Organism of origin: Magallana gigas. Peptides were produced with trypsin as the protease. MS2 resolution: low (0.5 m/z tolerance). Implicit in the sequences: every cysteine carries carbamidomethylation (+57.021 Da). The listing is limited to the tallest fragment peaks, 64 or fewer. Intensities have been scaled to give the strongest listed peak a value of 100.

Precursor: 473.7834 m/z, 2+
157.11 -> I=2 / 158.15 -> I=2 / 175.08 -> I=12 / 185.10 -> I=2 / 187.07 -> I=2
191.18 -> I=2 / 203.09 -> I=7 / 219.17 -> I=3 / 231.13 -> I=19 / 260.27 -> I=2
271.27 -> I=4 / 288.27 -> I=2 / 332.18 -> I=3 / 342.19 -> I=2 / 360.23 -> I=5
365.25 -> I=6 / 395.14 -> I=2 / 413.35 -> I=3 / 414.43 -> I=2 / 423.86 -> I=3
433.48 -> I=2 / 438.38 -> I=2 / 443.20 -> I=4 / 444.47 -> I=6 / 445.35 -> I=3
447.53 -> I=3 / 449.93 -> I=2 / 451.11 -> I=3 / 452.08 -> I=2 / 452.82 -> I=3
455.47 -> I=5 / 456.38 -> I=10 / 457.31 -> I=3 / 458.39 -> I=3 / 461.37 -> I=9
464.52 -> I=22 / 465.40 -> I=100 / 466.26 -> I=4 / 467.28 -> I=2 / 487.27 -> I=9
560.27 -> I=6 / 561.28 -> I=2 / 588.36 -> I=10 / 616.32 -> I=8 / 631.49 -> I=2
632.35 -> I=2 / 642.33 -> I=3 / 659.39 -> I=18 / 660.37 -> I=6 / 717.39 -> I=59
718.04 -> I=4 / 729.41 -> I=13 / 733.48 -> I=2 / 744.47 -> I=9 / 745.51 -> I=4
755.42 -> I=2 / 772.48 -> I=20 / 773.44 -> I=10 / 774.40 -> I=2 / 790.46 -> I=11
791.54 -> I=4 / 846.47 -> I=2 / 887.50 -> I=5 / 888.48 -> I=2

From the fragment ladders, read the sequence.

With m/z 473.7834 and charge 2+, the precursor has a neutral mass of 945.552 Da.

With water plus a proton (19.018) as the starting point, the y ladder from the C-terminus reads:
y1 175.08: +156.06 = R
y(n) 733.48: +558.40 = an unread stretch
y(n) 790.46: +56.98 = G
Last y ion to MH+: 156.10 = R

b series read N-terminus first; origin at a proton (1.007):
b(n) 342.19: +341.18 = an unread stretch
b(n) 413.35: +71.16 = A
b(n) 560.27: +146.92 = F
b(n) 659.39: +99.12 = V
b(n) 772.48: +113.09 = L/I
Step from the last b ion to MH+ less water: 156.07 = R

Joining the ladders at b 342.19 and y 733.48: 128.10 = K/Q

The matching peptide is RGQAFVIR; 945.551 Da is its calculated mass. Caveat: nothing in these steps tells L from I or K from Q.

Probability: 0.99
Fragment ions:
157.11  y1-H2O+
175.08  y1+
271.27  y2-NH3+
342.19  b3+
395.14  b4-H2O+
413.35  b4+
560.27  b5+
561.28  b5+ isotope
588.36  y5-NH3+
642.33  b6-NH3+
659.39  b6+
660.37  b6+ isotope
733.48  y6+
744.47  a7+
772.48  b7+
790.46  y7+
791.54  y7+ isotope